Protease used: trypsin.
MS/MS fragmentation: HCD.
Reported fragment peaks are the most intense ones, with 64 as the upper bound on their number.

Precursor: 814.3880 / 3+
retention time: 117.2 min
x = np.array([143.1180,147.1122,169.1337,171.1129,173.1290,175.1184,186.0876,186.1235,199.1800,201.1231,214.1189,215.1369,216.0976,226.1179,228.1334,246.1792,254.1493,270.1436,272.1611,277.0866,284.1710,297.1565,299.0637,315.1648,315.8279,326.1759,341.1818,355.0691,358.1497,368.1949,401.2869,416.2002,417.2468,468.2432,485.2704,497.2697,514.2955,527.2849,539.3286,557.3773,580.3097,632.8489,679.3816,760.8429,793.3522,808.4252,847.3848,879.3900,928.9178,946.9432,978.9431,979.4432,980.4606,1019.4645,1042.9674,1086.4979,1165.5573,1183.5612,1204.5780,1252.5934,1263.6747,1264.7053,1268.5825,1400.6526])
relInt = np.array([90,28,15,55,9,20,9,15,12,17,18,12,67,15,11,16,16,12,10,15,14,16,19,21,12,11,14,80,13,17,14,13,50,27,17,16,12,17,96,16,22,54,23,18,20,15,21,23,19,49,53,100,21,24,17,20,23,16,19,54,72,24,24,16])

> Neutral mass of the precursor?
Computed: 2440.142 Da. Method: (m/z − 1.00728) × 3.

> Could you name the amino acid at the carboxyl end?
K, that is, lysine.

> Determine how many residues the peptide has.
The peptide is 22 residues long.

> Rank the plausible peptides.
GLTNVTVGYHM[Oxidation]SPEMEVYGNVK 0.95

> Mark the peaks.
  143.12 a2
  147.11 y1
  171.11 b2
  246.18 y2
  254.15 b3-H2O
  272.16 b3
  297.16 int(TNV-H2O)
  315.16 int(TNV)
  358.15 int(GYH)
  368.19 b4-H2O
  417.25 y4
  468.24 b5-NH3
  485.27 b5
  580.31 y5
  679.38 y6
  808.43 y7
  946.94 y17-CH4SO++
  978.94 y17++
  979.44 y17++ iso1
  1019.46 y18-H2O++
  1165.56 y10
  1183.56 y21-H2O++
  1252.59 y11

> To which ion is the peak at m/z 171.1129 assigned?
The annotation at m/z 171.1129 is b2, which stands for the first 2 residues (GL), charge 1+.

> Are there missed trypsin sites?
Zero missed sites.

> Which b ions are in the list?
b2, b3 and b5.